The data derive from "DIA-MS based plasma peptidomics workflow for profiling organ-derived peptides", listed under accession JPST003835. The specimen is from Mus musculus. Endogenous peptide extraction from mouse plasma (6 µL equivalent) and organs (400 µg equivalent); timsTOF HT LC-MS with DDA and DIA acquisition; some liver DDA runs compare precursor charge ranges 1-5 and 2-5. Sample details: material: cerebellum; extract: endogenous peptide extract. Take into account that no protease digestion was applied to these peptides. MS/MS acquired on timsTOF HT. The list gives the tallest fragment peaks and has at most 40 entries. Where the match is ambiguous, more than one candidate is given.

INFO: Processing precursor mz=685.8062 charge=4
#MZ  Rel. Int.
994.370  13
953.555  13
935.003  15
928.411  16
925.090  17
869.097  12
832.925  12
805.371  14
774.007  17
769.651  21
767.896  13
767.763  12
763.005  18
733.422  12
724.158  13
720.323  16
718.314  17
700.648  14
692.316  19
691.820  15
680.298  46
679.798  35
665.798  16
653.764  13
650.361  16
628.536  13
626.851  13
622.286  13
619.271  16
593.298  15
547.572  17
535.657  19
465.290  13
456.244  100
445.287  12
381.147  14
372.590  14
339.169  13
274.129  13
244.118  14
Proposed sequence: PDADELPRSDFDPGQDTYQHPPKD
Confidence: 60%
Alternatives: n/a
Annotated peaks:
381.15 → b4-H2O
456.24 → y4
593.30 → y5
622.29 → b11(2+)
679.80 → b12(2+)
680.30 → b12(2+) 13C
691.82 → y12(2+)
692.32 → y12(2+) 13C
700.65 → y18(3+)
718.31 → int(PRSDFD)
720.32 → b7-H2O